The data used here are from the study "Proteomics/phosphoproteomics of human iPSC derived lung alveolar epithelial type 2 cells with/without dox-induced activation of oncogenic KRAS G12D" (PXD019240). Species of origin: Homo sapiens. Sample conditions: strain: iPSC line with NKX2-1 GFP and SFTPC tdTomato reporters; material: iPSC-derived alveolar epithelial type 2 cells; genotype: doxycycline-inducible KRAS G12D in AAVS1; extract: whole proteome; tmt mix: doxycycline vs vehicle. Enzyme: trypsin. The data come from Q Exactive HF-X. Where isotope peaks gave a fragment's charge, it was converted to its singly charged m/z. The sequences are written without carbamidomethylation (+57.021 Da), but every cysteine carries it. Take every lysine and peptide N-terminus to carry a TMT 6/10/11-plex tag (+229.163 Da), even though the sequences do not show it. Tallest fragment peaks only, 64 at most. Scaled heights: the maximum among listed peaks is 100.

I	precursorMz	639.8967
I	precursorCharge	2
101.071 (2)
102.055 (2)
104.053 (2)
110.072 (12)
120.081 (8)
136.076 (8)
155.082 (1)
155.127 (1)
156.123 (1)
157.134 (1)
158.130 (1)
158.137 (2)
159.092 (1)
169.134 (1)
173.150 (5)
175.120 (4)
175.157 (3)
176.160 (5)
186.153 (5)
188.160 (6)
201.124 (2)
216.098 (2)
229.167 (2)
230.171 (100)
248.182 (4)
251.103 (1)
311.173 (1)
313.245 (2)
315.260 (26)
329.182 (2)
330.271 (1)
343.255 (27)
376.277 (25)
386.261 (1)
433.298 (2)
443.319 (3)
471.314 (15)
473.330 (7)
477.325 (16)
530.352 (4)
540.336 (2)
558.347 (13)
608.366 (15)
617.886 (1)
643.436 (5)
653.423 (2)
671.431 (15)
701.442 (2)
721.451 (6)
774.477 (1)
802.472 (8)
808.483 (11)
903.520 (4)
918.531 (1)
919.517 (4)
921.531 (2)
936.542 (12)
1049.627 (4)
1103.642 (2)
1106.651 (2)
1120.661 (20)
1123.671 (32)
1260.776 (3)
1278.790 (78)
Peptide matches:
1. IQSLMTK, 99%
Mods: only the fixed ones | Molecular formula: C51[13C]8H105N11[15N]2O15S | Explained intensity: 71% | Bond coverage: 6 of 6 | Protein's organism: Homo sapiens | Precursor neutral mass: 1277.779 Da | Stretches of unproven order: none
Ion assignments: 101.071 = imm. Q, 104.053 = imm. M, 230.171 = cleaved tag, 311.173 = QSL-H2O internal, 315.260 = a1, 329.182 = QSL internal, 343.255 = b1, 376.277 = y1, 443.319 = a2, 471.314 = b2, 477.325 = y2, 530.352 = a3, 540.336 = b3-H2O, 558.347 = b3, 608.366 = y3, 643.436 = a4, 653.423 = b4-H2O, 671.431 = b4, 721.451 = y4, 774.477 = a5, 802.472 = b5, 808.483 = y5, 903.520 = b6, 918.531 = y6-H2O, 919.517 = y6-NH3, 936.542 = y6, 1278.790 = p